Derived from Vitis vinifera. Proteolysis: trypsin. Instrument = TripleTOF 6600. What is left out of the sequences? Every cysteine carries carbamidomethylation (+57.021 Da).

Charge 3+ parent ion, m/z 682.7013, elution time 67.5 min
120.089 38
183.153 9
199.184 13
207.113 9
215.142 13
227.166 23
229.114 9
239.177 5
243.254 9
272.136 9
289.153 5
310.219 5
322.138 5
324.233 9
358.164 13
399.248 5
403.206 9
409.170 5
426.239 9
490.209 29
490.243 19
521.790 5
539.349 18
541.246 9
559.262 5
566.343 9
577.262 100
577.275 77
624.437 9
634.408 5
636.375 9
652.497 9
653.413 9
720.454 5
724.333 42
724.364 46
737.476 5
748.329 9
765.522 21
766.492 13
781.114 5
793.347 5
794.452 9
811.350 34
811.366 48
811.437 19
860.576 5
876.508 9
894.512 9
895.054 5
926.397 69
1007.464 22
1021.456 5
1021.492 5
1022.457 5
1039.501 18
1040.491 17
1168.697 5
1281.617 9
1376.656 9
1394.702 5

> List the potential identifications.
LLTNPILLEIDSFSSNNR
Confidence in the match: near certain

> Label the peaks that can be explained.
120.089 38 ?
183.153 9 ?
199.184 13 a2
207.113 9 ?
215.142 13 ?
227.166 23 ?
229.114 9 ?
239.177 5 ?
243.254 9 ?
272.136 9 y2-17
289.153 5 y2
310.219 5 b3-18
322.138 5 int SFS
324.233 9 int PIL
358.164 13 int EID
399.248 5 ?
403.206 9 y3
409.170 5 int SFSS
426.239 9 int LTNP
490.209 29 ?
490.243 19 y4
521.790 5 ?
539.349 18 ?
541.246 9 ?
559.262 5 y5-18
566.343 9 ?
577.262 100 ?
577.275 77 y5
624.437 9 ?
634.408 5 b6-18
636.375 9 ?
652.497 9 ?
653.413 9 ?
720.454 5 ?
724.333 42 y6
724.364 46 ?
737.476 5 ?
748.329 9 ?
765.522 21 ?
766.492 13 ?
781.114 5 ?
793.347 5 y7-18
794.452 9 ?
811.350 34 ?
811.366 48 y7
811.437 19 ?
860.576 5 b8-18
876.508 9 ?
894.512 9 ?
895.054 5 ?
926.397 69 y8
1007.464 22 ?
1021.456 5 y9-18
1021.492 5 ?
1022.457 5 y9-17
1039.501 18 y9
1040.491 17 y9 iso1
1168.697 5 ?
1281.617 9 y11
1376.656 9 y12-18
1394.702 5 y12

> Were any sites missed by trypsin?
No missed cleavages.

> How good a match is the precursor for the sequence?
Error in ppm: +1.3 (calculated m/z 682.7004).

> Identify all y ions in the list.
y2, y3, y4, y5, y6, y7, y8, y9, y11 and y12.